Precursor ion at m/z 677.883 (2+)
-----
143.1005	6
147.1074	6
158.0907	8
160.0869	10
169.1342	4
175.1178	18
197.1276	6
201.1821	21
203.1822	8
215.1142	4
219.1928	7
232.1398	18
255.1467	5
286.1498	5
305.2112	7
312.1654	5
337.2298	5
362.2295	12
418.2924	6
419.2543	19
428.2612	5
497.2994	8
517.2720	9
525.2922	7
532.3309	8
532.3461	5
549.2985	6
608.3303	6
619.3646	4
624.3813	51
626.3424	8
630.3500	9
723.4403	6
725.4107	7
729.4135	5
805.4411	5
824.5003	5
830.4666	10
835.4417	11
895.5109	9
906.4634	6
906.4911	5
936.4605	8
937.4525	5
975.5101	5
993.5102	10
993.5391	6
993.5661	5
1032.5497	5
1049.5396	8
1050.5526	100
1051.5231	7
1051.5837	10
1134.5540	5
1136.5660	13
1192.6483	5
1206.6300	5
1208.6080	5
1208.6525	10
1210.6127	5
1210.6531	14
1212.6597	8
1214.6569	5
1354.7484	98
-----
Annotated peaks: y1 (175.1178), y2 (232.1398), y5 (517.2720), y6 (630.3500), y7 (729.4135), y8 (830.4666), y9 (993.5391), b1 (362.2295), b2 (525.2922), b3 (626.3424), b4 (725.4107), b6 (895.5109), y1-NH3 (158.0907), y2-NH3 (215.1142), y9-H2O (975.5101), b3-H2O (608.3303), a2 (497.2994), prec (1354.7484), cleaved tag (305.2112)
Suggested sequence: [+304.2054]-GYTVLGVEGR
Conf.: very strong, 99%
Other candidates: none close
Theoretical neutral mass: 1353.7559 Da | Share of listed intensity explained: 36% | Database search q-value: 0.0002 | Protein match: Fatty acid synthase (Fasn, P19096) | Location: 469-478 | Order not shown by the fragments: V7-E8

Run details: The specimen is from Mus musculus. Experimental condition: material: cultured fibroblast cells; time: 24 h treatment; medium: DMEM with 10% fetal bovine serum; mixed in run: normal NIH-3T3 and Ras-transformed NIH-3T3 cells treated with vehicle (DMSO), geldanamycin, PU-H71 or pochoxime A. Proteolysis was carried out with trypsin. The instrument in this experiment was TripleTOF 5600.